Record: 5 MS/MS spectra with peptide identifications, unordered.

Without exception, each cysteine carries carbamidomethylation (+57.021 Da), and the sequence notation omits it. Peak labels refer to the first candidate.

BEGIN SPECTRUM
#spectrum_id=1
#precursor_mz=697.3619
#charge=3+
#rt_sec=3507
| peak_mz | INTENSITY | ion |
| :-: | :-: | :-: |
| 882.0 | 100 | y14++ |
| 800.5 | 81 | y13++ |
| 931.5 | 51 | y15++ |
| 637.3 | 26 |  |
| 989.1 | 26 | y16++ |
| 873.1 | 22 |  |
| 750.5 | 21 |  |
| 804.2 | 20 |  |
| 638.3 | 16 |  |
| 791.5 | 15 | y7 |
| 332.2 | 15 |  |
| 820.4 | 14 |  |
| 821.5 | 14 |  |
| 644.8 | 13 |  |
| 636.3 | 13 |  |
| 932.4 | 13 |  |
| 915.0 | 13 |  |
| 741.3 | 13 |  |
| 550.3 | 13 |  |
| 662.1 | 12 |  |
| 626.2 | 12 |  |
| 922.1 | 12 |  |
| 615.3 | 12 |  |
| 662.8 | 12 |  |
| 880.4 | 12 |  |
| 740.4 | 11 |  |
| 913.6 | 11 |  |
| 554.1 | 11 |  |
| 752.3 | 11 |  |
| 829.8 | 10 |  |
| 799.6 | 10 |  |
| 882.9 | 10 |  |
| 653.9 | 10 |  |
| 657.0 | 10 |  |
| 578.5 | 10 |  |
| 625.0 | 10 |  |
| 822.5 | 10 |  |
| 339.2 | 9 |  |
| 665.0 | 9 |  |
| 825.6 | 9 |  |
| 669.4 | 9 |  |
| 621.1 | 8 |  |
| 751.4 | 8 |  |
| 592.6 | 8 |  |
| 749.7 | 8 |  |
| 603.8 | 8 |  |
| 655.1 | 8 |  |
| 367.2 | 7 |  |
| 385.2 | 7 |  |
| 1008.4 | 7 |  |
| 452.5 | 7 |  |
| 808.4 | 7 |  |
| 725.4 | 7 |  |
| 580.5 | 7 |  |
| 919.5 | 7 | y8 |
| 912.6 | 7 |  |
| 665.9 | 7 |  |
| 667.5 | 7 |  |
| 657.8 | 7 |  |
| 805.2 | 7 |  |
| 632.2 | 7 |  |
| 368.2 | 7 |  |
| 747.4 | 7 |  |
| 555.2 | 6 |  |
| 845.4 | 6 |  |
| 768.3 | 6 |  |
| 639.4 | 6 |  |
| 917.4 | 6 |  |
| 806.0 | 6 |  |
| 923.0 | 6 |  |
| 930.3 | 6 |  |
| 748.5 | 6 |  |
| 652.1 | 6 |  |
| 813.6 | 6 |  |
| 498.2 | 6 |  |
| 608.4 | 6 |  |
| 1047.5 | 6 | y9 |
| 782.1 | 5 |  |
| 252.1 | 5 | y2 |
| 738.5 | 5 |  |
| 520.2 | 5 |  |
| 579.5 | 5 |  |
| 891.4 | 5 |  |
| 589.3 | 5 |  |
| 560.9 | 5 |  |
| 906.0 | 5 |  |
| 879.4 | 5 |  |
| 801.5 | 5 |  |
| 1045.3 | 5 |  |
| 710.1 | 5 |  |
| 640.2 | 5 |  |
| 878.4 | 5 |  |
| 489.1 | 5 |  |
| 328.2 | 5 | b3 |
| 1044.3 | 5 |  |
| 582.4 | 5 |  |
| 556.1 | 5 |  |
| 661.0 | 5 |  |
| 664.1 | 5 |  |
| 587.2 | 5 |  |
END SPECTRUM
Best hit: LDVYTQWHQQSQSTK[Label:13C(6)15N(2)]PK[Label:13C(6)15N(2)]
Probability correct: 0.99

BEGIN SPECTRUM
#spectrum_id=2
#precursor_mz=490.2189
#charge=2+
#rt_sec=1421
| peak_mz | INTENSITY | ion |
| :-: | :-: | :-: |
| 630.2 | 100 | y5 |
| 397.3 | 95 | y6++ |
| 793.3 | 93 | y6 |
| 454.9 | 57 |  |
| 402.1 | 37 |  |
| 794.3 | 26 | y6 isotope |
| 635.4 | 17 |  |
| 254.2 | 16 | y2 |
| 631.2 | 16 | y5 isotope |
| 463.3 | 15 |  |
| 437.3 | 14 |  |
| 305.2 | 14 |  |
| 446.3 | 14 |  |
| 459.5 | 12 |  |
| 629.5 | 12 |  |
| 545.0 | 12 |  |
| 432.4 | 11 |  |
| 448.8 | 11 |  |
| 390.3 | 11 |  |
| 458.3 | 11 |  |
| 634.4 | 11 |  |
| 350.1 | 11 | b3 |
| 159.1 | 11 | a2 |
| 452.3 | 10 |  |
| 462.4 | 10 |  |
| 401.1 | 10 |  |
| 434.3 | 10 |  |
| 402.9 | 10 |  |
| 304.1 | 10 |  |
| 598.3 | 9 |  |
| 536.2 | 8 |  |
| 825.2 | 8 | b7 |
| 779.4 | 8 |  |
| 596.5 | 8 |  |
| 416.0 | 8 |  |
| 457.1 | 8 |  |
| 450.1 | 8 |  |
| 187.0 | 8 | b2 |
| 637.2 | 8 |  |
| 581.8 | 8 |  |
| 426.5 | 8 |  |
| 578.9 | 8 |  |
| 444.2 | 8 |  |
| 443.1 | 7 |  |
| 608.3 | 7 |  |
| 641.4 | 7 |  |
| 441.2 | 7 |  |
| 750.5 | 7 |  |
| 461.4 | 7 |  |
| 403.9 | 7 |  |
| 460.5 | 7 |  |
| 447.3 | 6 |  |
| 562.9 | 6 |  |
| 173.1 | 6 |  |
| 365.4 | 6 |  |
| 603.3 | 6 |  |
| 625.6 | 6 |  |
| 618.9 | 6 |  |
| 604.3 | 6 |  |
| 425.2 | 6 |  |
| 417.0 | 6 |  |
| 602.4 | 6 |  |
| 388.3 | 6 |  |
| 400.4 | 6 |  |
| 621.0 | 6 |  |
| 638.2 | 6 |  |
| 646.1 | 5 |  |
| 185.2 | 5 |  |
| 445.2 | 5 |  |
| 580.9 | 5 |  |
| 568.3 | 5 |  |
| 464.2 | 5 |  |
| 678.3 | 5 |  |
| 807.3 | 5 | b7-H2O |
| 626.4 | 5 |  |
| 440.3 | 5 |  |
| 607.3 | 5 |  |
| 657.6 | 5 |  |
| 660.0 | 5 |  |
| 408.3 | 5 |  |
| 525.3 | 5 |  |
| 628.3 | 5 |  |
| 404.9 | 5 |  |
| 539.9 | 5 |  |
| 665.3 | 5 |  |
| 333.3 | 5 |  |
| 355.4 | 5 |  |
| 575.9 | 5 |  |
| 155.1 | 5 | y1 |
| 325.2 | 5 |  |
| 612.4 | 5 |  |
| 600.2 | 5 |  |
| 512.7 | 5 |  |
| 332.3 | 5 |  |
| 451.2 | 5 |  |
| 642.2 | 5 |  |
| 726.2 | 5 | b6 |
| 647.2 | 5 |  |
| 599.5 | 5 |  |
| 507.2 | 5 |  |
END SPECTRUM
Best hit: DAYCSEVK[Label:13C(6)15N(2)]
Probability correct: 0.95

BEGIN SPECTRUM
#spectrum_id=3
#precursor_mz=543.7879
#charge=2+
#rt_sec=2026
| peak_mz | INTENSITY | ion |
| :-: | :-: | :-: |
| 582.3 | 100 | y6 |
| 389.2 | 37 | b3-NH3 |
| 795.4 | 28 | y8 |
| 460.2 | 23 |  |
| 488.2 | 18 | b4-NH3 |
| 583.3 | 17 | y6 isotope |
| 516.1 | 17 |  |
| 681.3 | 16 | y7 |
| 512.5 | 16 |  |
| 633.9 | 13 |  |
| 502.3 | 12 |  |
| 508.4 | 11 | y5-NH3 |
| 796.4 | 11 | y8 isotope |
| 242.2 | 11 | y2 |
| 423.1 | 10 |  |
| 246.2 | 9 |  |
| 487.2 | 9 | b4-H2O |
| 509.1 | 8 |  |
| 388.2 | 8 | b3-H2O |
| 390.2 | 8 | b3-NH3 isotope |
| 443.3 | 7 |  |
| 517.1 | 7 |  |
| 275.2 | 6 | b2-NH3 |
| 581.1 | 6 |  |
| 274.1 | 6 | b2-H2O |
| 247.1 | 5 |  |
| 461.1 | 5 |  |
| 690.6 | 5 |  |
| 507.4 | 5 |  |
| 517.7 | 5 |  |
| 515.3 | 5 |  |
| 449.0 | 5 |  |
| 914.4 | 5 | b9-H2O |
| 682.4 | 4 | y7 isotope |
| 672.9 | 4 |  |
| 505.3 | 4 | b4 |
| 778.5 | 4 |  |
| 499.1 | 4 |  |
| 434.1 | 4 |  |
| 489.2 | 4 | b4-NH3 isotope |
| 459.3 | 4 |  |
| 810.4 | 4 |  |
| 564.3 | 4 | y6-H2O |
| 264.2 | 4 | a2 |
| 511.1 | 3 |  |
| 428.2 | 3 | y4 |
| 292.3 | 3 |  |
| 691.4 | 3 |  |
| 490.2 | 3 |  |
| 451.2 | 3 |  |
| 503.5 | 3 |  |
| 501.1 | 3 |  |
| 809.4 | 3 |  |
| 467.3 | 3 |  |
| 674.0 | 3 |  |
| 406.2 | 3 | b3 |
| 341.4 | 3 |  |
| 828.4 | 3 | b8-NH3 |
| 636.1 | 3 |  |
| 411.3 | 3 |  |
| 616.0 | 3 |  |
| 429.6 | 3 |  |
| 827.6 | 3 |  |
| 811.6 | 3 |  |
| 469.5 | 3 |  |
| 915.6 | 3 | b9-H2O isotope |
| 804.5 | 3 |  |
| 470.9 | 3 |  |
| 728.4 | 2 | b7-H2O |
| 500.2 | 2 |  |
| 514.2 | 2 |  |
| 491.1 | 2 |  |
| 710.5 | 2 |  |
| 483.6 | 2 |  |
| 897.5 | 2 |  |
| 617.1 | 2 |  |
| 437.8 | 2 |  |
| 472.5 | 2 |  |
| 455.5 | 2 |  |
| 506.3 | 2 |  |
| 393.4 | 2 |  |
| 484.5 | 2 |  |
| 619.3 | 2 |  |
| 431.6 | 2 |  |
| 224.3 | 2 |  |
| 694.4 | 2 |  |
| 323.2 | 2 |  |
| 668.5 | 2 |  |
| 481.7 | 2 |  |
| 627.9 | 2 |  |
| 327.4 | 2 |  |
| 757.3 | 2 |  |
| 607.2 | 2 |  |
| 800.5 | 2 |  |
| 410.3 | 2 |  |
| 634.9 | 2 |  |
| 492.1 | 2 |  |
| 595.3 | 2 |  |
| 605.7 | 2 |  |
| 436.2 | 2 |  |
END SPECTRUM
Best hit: QYNVGPSVSK[Label:13C(6)15N(2)]
Probability correct: 0.99

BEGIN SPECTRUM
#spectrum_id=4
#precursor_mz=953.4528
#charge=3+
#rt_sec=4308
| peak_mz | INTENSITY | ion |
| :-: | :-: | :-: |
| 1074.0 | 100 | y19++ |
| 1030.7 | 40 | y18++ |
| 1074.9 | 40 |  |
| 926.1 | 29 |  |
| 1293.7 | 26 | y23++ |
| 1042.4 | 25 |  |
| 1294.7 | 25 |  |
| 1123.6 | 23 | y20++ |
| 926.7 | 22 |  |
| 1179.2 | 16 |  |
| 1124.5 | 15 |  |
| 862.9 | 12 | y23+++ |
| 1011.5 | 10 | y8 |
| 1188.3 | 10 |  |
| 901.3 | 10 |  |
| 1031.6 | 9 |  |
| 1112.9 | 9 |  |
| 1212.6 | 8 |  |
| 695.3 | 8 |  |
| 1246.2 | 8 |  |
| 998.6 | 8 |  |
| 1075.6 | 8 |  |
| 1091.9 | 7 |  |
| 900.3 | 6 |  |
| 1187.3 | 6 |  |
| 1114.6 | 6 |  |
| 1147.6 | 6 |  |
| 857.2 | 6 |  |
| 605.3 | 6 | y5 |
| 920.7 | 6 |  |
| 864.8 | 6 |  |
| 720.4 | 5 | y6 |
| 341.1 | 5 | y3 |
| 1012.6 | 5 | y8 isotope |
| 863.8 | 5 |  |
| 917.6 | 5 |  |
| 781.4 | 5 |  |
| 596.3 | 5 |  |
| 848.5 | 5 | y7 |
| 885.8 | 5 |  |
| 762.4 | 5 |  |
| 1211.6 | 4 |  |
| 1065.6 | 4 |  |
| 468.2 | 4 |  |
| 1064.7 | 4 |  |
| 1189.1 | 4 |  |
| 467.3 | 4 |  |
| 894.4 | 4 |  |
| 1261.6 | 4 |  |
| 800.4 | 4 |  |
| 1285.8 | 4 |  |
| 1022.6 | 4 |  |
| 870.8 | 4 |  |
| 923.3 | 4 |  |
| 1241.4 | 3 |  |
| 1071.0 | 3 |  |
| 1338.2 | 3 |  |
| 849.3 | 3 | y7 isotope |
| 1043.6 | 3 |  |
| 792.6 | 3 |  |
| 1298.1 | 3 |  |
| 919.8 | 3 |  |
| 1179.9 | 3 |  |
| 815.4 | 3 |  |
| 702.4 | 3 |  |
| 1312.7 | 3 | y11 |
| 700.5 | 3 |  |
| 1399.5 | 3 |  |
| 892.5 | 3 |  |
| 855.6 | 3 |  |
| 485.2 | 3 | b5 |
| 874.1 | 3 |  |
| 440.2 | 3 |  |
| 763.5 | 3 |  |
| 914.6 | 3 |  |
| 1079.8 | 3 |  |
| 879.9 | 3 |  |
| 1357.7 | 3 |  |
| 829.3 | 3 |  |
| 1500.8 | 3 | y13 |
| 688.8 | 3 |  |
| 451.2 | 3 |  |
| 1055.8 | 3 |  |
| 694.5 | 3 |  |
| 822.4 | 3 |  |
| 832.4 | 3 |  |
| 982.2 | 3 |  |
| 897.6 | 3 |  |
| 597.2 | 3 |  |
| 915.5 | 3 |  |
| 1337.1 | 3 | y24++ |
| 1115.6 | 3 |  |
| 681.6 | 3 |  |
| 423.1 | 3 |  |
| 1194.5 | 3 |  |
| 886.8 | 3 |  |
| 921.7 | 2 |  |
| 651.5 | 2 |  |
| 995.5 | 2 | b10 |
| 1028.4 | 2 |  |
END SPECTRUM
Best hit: QGSPDQVSPVSEM[Oxidation]TSTSLYQDK[Label:13C(6)15N(2)]QEGK[Label:13C(6)15N(2)]
Probability correct: 0.99

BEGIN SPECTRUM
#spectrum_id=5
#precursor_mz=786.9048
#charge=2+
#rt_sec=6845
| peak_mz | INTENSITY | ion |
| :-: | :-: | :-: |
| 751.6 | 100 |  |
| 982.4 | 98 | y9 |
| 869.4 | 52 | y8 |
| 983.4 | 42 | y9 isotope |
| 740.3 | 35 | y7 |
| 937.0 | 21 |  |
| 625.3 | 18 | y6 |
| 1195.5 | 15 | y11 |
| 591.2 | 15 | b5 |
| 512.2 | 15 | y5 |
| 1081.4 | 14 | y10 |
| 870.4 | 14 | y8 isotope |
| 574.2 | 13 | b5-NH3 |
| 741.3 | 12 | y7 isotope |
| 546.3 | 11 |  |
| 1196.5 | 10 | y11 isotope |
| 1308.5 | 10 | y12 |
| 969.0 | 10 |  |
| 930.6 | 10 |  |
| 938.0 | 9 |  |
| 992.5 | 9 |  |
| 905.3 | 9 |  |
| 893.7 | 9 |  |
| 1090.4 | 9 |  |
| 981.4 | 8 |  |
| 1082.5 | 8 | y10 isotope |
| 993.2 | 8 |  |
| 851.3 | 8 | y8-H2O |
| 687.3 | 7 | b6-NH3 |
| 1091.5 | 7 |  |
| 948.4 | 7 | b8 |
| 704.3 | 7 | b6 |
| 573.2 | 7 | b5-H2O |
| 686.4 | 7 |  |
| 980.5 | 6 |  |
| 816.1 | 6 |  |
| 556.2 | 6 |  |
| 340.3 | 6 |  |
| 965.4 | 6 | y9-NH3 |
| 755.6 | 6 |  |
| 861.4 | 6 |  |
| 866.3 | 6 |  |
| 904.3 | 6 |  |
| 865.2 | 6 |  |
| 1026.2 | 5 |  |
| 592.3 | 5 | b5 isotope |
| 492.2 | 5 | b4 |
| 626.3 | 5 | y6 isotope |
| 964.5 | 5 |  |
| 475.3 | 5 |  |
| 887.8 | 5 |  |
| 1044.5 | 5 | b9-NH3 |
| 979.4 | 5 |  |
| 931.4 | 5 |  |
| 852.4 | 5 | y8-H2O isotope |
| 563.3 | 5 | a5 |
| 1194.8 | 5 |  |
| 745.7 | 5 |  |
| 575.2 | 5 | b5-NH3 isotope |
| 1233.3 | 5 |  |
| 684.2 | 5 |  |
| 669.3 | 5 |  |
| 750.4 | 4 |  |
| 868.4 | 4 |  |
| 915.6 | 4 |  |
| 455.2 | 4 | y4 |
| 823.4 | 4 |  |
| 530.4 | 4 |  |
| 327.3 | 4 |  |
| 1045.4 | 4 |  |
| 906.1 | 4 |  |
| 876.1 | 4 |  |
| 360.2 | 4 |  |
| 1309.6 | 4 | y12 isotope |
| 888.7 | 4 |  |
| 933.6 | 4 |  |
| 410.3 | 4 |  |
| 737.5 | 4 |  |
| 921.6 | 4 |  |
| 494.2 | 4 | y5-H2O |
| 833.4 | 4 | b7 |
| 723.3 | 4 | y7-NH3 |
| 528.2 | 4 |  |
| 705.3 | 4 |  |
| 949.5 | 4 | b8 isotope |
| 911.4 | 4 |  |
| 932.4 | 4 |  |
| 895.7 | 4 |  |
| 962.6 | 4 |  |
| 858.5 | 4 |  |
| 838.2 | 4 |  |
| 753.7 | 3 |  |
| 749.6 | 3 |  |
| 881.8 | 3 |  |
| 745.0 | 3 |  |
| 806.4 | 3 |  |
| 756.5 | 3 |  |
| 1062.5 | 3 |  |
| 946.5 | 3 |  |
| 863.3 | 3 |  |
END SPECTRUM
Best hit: YTLNVLEDLGDGQK[Label:13C(6)15N(2)]
Probability correct: 0.99

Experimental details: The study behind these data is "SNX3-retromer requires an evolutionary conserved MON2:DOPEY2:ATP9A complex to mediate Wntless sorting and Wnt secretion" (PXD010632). The analysed material came from Homo sapiens. Experimental condition: strain: RPE-1; material: cell lysate; extract: GFP nanotrap immunoprecipitation; silac channels: GFP (light), GFP-SNX3 (medium), GFP-SNX12 (heavy). Protease: trypsin. Data were collected with CID fragmentation on LTQ Orbitrap Velos. Fragments were measured at unit resolution, so match them within 0.5 m/z.